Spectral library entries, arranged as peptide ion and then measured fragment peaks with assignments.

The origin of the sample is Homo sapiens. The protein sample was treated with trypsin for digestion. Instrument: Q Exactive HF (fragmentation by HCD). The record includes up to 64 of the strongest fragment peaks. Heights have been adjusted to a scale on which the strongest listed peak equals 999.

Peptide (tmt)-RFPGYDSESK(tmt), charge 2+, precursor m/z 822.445
1490.7631, 409;
1489.7631, 345;
1487.7557, 293;
1486.7554, 236;
1485.7555, 68;
1472.7416, 158;
1471.7377, 119;
1469.7313, 105;
1415.7169, 70;
1287.6240, 217;
1286.6228, 143;
1269.6132, 39;
1259.6182, 158;
1258.6177, 79 "y9";
1241.6121, 39;
1182.5798, 55 "b8 isotope";
1181.5803, 50 "b8";
1165.5535, 36;
1154.5859, 58;
1153.5842, 39 "a8";
1112.5491, 222 "y8 isotope";
1111.5458, 202 "y8";
1014.4935, 66 "y7";
966.5068, 443 "b6 isotope";
965.5042, 433 "b6";
948.4766, 148 "b6-17";
893.5194, 79;
867.5026, 55;
850.4800, 42 "b5";
814.4316, 339;
813.9329, 93 "prec-17^2";
794.4095, 82 "y5";
744.3808, 53;
679.3820, 444 "y4";
670.3879, 54 "b4-17";
661.3719, 37 "y4-18";
592.3511, 51 "y3";
533.3398, 69 "b2";
516.3135, 175 "b2-17";
505.3442, 141 "a2";
488.3183, 204;
483.7571, 39;
463.3075, 266 "y2";
433.1721, 68 "internal PGYD";
386.2711, 481 "b1";
376.2755, 226 "y1";
370.2765, 39;
369.2445, 355;
344.2493, 715;
341.2495, 102;
328.2545, 45;
248.1806, 178;
247.1968, 73;
230.1760, 45;
230.1702, 999 "whole tag";
208.3259, 152;
188.1597, 73;
186.1530, 93;
176.1594, 59;
175.1562, 39;
173.1496, 115;
155.1259, 78;
155.0815, 39;
120.0810, 46 "imm. F"
Assignment confidence: 0.99

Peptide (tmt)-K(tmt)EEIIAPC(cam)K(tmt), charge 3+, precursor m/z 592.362
1142.7192, 37 "b6";
1071.6808, 95 "b5";
1028.5969, 42;
1026.5873, 30;
1025.6370, 142;
988.6007, 45;
958.5972, 143 "b4";
930.6043, 78 "a4";
917.5624, 38;
845.5130, 240 "b3";
817.5160, 50 "a3";
817.4857, 46 "y5";
810.9799, 65;
809.4759, 54;
804.4783, 46;
800.4755, 34;
776.4830, 34;
716.4702, 55 "b2";
708.3768, 43;
704.3961, 266 "y4";
691.3943, 75 "b8-18^2";
690.3949, 30;
688.3862, 33;
672.4188, 39;
638.4066, 60;
633.3591, 571 "y3";
625.4388, 29;
587.4289, 41 "b1";
571.8627, 55 "b6^2";
559.3347, 78;
545.3134, 96;
536.3436, 195 "b5^2";
536.3068, 251 "y2";
522.3467, 128;
512.3547, 42;
479.8019, 392 "b4^2";
479.2912, 71;
479.2401, 61;
478.2870, 35;
475.3438, 35;
465.8048, 302;
433.3099, 31;
423.2600, 999 "b3^2";
422.7581, 75;
409.2628, 363;
384.2965, 45;
376.2757, 319 "y1";
358.7388, 169 "b2^2";
344.7413, 87;
331.2178, 39;
317.2017, 34;
317.1832, 149 "y3^2";
280.2201, 36;
258.0907, 57 "internal PC(cam)";
256.1494, 60;
248.1807, 214;
230.1765, 113;
230.1702, 555 "whole tag";
230.0959, 31 "internal PC(cam)-28";
222.1571, 32;
209.3193, 50;
186.1530, 47;
173.1496, 68;
110.0716, 43
Assignment confidence: 0.99

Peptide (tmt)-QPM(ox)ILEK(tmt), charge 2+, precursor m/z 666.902
1114.6802, 124;
1113.6802, 70;
1111.6731, 71;
1110.6709, 44;
1039.6354, 23;
1022.6113, 23;
975.5775, 25 "y6";
960.5518, 22;
911.5765, 733 "y6-64";
893.5301, 32 "b6-64";
883.5458, 50;
814.5240, 111 "y5-64";
788.5072, 27;
764.4880, 47 "b5-64";
757.4578, 58;
754.4503, 30;
731.4862, 156 "y4";
659.3914, 22;
651.4025, 95 "b4-64";
634.9027, 390 "prec-64^2";
626.3894, 53;
623.4077, 40;
618.4022, 287 "y3";
618.3282, 29;
606.8718, 55;
602.3177, 27 "b3";
599.8645, 27;
597.3924, 91;
592.3763, 36;
571.8325, 24;
559.3293, 143;
543.3712, 22;
538.3193, 54 "b3-64";
536.3082, 27;
510.3244, 27;
505.3183, 202 "y2";
487.3081, 31 "y2-18";
455.2820, 38 "b2";
427.2864, 23 "a2";
407.2653, 23;
376.2755, 329 "y1";
375.2724, 22;
358.2285, 749 "b1";
358.1795, 46 "internal PM(ox)I";
330.2336, 548 "a1";
301.2432, 46;
294.1812, 72;
273.2123, 72;
248.1807, 28;
247.1968, 161;
245.0953, 95;
230.1763, 61;
230.1703, 999 "whole tag";
229.1670, 47;
208.3225, 38;
208.3156, 64;
188.1597, 77;
186.1528, 73;
181.0971, 127;
176.1597, 77;
175.1563, 60;
175.1191, 53;
173.1496, 153;
153.1022, 39
Assignment confidence: 0.99

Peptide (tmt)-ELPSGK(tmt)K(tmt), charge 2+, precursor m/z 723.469
1290.8138, 396;
1288.8044, 593;
1287.8037, 334;
1273.7917, 38;
1270.7860, 60;
1216.7672, 117;
1137.6920, 23;
1135.7004, 39;
1131.6787, 54;
1129.6760, 35;
1088.6713, 66;
1087.7250, 245 "y6";
1070.6588, 50 "b6";
1059.6410, 25;
1042.6663, 35 "a6";
974.6403, 767 "y5";
973.6375, 42;
956.6297, 36 "y5-18";
932.6074, 52;
930.5977, 72;
929.5974, 36;
877.5872, 120 "y4";
819.5236, 140;
817.5139, 169;
816.5139, 109;
790.5551, 133 "y3";
745.4768, 50;
733.5346, 47 "y2";
730.4299, 32;
714.4638, 27 "prec-18^2";
713.4043, 24 "b5";
656.3816, 42 "b4";
644.9053, 46;
644.4042, 26;
617.3821, 71;
599.3719, 47 "internal PSGK(tmt)";
571.3770, 31;
569.3494, 31 "b3";
544.8405, 56;
544.3658, 129 "y6^2";
521.8369, 31;
487.8238, 228 "y5^2";
472.2971, 362 "b2";
444.3022, 209 "a2";
376.2760, 187 "y1";
359.2127, 999 "b1";
358.2092, 33;
331.2179, 314 "a1";
248.1808, 44;
230.1757, 28;
230.1703, 844 "whole tag";
229.1671, 27;
208.4021, 59;
188.1597, 91;
186.1530, 49;
176.1598, 99;
175.1564, 34;
173.1497, 76;
159.1332, 71;
158.1361, 69;
158.1299, 38;
157.1329, 27;
156.1231, 63;
155.1260, 32
Assignment confidence: 0.99